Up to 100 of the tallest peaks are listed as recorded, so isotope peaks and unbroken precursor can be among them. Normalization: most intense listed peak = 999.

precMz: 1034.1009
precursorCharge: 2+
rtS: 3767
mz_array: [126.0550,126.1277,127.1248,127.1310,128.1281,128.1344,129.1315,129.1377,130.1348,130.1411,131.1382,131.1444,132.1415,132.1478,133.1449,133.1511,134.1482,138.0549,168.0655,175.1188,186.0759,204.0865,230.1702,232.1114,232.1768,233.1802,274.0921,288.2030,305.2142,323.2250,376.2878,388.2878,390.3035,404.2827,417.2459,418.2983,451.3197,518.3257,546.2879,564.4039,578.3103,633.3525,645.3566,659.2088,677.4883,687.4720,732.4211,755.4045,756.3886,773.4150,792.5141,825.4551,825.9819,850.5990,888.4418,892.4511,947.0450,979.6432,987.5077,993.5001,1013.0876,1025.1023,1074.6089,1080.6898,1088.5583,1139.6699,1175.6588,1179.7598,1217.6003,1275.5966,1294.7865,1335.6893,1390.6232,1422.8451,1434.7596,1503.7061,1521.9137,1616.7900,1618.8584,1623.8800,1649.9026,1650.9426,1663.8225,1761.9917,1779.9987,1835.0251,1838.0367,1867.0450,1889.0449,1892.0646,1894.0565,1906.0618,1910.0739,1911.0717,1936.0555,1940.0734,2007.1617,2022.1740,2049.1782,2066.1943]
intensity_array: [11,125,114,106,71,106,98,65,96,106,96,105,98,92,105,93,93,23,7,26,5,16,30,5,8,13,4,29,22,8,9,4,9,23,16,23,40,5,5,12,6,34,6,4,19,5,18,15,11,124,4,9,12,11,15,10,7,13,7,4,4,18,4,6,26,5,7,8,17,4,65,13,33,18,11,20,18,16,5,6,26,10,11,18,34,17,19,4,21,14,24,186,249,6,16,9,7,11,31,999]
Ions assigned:
126.1277	reporter
127.1248	reporter
127.1310	reporter
128.1281	reporter
128.1344	reporter
129.1315	reporter
129.1377	reporter
130.1348	reporter
130.1411	reporter
131.1382	reporter
131.1444	reporter
132.1415	reporter
132.1478	reporter
133.1449	reporter
133.1511	reporter
134.1482	reporter
175.1188	y1
288.2030	y2
305.2142	tag ion
390.3035	a1
417.2459	y3
418.2983	b1
546.2879	y4
645.3566	y5
755.4045	y6-H2O
756.3886	y6-NH3
773.4150	y6
825.4551	y11^2
825.9819	b9^2
850.5990	b2
888.4418	y7
947.0450	b11^2
979.6432	b3
987.5077	y8
1025.1023	precursor-H2O^2
1080.6898	b4
1088.5583	y9
1179.7598	b5
1217.6003	y10
1294.7865	b6
1422.8451	b7
1521.9137	b8
1649.9026	y11
1650.9426	b9
1761.9917	b10-H2O
1779.9987	b10
Best candidate: (tmtpro)-IK(tmtpro)ETVDQVEELR
ID confidence: 99%
Mods: a TMTpro tag on the N-terminus and a TMTpro tag on K2 | Elemental formula: C78[13C]14H157N19[15N]4O29 | Share of listed intensity explained: 51% | Stretches of unproven order: none

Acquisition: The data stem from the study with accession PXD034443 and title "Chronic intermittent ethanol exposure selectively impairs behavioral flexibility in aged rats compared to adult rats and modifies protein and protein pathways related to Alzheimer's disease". Sample origin: Rattus norvegicus. Experimental condition: material: hippocampus; time: young adult (8 weeks old at start); tmt mix: ethanol gavage and water gavage rats; fraction: 23. The proteins were cleaved with trypsin. The peptides were measured on Q Exactive HF.